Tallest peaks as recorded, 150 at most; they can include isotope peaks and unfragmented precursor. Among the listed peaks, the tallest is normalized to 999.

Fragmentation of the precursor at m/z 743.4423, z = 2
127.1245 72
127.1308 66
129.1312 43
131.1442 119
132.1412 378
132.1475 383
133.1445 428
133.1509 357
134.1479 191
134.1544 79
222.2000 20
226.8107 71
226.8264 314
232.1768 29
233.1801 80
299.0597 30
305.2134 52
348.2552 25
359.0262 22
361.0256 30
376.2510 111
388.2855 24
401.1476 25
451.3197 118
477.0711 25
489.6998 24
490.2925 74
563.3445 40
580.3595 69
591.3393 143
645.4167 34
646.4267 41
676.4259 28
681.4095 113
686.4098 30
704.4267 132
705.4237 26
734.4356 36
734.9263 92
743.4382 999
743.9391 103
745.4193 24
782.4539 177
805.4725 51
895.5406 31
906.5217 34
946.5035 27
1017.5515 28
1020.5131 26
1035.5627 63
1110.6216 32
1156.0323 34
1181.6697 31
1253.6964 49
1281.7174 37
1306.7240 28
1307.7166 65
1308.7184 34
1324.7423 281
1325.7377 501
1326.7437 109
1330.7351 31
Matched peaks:
  127.1245 tag reporter
  127.1308 tag reporter
  129.1312 tag reporter
  131.1442 tag reporter
  132.1412 tag reporter
  132.1475 tag reporter
  133.1445 tag reporter
  133.1509 tag reporter
  134.1479 tag reporter
  134.1544 tag reporter
  305.2134 cleaved tag
  348.2552 a1
  376.2510 b1
  451.3197 y1
  490.2925 b2
  563.3445 a3
  580.3595 y2
  591.3393 b3
  676.4259 a4
  681.4095 y3
  686.4098 b4-18
  704.4267 b4
  705.4237 b4 M+1
  734.4356 prec-18^2
  734.9263 prec-17^2
  743.4382 prec^2
  743.9391 prec^2 M+1
  782.4539 y4
  805.4725 b5
  895.5406 y5
  906.5217 b6
  1017.5515 b7-18
  1035.5627 b7
  1110.6216 y7
Putative peptide: [TMTpro]-ANTITTEK[TMTpro] [99%]
Molecular formula: C52[13C]14H114N12[15N]4O21; Precursor error: +0.3 ppm; Intensity explained: 70%; Backbone bonds with an ion: 7 of 7; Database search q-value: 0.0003; Protein match: D-alanyl-D-alanine carboxypeptidase (Bd3459, Q6MHT0); Residues: 438-445; Protein's organism: Bdellovibrio bacteriovorus; Neutral mass: 1484.870 Da; Residues whose order the peaks leave open: none

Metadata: Sampled organism(s): Bdellovibrio bacteriovorus HD100. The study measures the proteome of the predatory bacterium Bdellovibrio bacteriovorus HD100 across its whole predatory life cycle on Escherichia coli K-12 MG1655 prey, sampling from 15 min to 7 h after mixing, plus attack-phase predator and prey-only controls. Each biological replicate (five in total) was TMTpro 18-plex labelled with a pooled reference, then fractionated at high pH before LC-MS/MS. Sample details: strain: HD100 and K-12 MG1655; material: cell pellet; genotype: wild type; medium: Ca/HEPES buffer. The enzyme used for digestion was trypsin. MS instrument: Orbitrap Fusion Lumos.